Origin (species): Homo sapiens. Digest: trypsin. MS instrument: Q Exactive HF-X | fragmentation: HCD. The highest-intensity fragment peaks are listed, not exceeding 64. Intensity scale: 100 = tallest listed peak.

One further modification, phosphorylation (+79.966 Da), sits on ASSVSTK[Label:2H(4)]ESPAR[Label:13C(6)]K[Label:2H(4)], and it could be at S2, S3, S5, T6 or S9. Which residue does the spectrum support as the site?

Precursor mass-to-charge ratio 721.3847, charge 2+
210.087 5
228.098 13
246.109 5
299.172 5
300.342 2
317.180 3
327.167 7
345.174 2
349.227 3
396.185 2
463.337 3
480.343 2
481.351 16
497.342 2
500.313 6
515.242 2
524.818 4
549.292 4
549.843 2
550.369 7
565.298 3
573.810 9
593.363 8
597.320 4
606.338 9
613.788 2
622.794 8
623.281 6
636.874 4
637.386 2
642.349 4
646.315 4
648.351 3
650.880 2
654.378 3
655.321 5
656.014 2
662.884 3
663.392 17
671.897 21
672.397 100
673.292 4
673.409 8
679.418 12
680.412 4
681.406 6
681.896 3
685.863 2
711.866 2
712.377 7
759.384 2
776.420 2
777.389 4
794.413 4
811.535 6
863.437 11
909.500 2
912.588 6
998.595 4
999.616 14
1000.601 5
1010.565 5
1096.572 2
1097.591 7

Ion(s) y(5) at 648.351, y(6) at 777.389 and b(8) at 794.413: match for S9, no match for T6. S9, not S5, is consistent with y(6) at 777.389, b(8) at 794.413 and y(8) at 1010.565. The observation of b(3) at 246.109, y(8) at 1010.565 and y(9) at 1097.591 is consistent with S9 and inconsistent with S3. The modification lies on S9, hence ASSVSTK[Label:2H(4)]ES[Phospho]PAR[Label:13C(6)]K[Label:2H(4)].

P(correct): 0.99
Interpreted peaks: 228.098 [b(3)-H2O], 246.109 [b(3)], 317.180 [a(4)], 327.167 [b(4)-H2O], 345.174 [b(4)], 463.337 [y(4)-H2O], 481.351 [y(4)], 500.313 [y(9)-H3PO4++], 515.242 [b(6)-H2O], 549.292 [y(9)++], 549.843 [y(10)-H3PO4++], 550.369 [y(5)-H3PO4], 593.363 [y(11)-H3PO4++], 597.320 [b(12)-H3PO4++], 636.874 [y(12)-H3PO4++], 642.349 [y(11)++], 646.315 [b(12)++], 648.351 [y(5)], 672.397 [precursor-H3PO4++], 679.418 [y(6)-H3PO4], 685.863 [y(12)++], 712.377 [precursor-H2O++], 759.384 [y(6)-H2O], 776.420 [b(8)-H2O], 777.389 [y(6)], 794.413 [b(8)], 811.535 [y(7)-H3PO4], 863.437 [b(9)-H3PO4], 909.500 [y(7)], 912.588 [y(8)-H3PO4], 999.616 [y(9)-H3PO4], 1010.565 [y(8)], 1097.591 [y(9)]